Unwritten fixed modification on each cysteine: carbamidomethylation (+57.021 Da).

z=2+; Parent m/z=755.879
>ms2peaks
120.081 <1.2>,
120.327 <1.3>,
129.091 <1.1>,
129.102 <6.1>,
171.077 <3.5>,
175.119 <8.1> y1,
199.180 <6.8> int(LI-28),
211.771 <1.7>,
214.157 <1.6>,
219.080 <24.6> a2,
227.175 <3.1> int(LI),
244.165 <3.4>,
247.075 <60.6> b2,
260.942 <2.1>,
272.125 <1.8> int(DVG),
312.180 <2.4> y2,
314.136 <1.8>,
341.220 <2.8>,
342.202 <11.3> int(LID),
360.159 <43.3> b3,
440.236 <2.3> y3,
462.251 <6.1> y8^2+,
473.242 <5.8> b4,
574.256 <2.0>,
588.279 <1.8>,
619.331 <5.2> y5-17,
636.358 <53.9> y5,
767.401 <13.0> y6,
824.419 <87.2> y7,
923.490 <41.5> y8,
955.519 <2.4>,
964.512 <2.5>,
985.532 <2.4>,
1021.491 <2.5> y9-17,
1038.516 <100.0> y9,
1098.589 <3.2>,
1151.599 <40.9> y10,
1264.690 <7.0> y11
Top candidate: DMLIDVGMPVQHR - near certain, 99%
Formula: C64H107N19O19S2 | Calculated monoisotopic mass: 1509.7432 Da | Bond coverage: 10 of 12 | Residues whose order the peaks leave open: D1-M2, P9-V10

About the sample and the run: Organisms in this study: Spodoptera frugiperda and Trichoplusia ni. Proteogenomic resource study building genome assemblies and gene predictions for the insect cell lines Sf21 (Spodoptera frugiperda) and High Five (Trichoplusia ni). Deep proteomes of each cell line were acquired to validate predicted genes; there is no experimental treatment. Experimental condition: strain: High Five; material: cells; extract: tryptic peptides, high pH reversed-phase prefractionated; method: MaxQuant Andromeda peak list, HCD FTMS. Proteolysis: trypsin. Multiply charged fragments may be listed at their singly charged m/z, since the data were charge-deconvoluted.